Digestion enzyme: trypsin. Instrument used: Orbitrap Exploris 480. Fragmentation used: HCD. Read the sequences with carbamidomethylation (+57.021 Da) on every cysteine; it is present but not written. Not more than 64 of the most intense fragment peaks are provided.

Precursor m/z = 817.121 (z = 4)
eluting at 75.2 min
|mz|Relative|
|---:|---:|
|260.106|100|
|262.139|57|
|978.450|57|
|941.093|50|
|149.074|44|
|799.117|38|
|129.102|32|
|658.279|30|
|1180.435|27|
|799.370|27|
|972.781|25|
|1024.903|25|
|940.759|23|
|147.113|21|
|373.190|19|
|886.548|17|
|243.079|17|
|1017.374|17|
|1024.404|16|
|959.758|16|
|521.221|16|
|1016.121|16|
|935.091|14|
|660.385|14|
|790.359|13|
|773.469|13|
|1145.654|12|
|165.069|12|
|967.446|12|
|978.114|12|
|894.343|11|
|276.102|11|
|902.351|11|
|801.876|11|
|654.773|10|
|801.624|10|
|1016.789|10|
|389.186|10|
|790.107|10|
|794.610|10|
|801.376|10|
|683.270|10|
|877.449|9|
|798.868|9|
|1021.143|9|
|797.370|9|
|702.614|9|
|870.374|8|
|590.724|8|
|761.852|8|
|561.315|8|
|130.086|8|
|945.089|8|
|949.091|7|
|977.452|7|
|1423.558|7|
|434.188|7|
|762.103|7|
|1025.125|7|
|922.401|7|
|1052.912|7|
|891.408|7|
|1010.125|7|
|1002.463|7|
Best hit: M[+15.9949]QILVERFKPYCNFDKYDEDHSGDDK, probability 0.85 / MQILVERFKP[+15.9949]YCNFDKYDEDHSGDDK, probability 0.15
Positional isomers that this scan does not fully resolve.
Mods: oxidation on M1; Theoretical neutral mass: 3264.4492 Da; Share of listed intensity explained: 28%; Precursor neutral mass: 3264.455 Da; Order not fixed by the main ion series: M1-Q2, L4-K9, P10-F14, E19-D20, G23-D24
Interpreted peaks (top candidate):
- 129.10: y1-H2O
- 130.09: y1-NH3
- 147.11: y1
- 262.14: y2
- 276.10: b2
- 389.19: b3
- 434.19: y4
- 521.22: y5
- 561.32: int ERFK
- 590.72: y10++
- 654.77: y11++
- 658.28: y6
- 902.35: y8
- 959.76: y23+++
- 1017.37: y9
- 1052.91: y17++
- 1180.44: y10
- 1423.56: y12